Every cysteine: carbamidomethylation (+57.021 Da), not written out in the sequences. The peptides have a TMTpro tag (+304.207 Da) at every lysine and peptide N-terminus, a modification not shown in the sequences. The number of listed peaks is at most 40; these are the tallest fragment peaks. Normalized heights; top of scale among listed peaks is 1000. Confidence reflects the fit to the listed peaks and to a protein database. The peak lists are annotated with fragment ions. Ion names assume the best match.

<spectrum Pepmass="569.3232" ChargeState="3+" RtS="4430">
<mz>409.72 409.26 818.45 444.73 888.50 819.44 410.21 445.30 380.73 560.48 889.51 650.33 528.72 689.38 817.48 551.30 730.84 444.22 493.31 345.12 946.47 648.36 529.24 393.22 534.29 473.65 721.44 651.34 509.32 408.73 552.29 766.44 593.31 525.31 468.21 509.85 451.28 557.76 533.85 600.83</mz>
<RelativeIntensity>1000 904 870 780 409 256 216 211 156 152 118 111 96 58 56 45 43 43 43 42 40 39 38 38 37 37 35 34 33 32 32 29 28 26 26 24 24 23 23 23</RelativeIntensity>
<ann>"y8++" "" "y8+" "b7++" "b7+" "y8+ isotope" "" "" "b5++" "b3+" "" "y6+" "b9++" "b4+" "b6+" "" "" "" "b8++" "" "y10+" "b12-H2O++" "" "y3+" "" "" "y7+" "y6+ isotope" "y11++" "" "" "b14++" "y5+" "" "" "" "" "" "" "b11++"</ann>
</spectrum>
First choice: AAIEAGAPAGSLFAR
Estimated confidence: 99%
Modified residues: only the fixed ones; Chemical formula: C70[13C]7H125N19[15N]2O22; Calculated mass: 1704.9484 Da; Bonds covered: 11 of 14; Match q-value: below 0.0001; Taxon: Streptomyces formicae; Residues the ladder does not order: A1-I3, F13-A14

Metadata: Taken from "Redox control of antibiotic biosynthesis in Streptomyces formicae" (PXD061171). The sample was taken from Streptomyces formicae. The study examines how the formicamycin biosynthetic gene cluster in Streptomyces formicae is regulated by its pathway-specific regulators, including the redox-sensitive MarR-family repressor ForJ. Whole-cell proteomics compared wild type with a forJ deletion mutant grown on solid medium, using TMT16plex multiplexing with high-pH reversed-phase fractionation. Recorded for this sample: material: whole-cell biomass; medium: SFM agar; time: 5 days growth. Proteins were cut into peptides with trypsin. These are CID spectra acquired on Orbitrap Eclipse. Fragment m/z values are accurate only to about 0.5.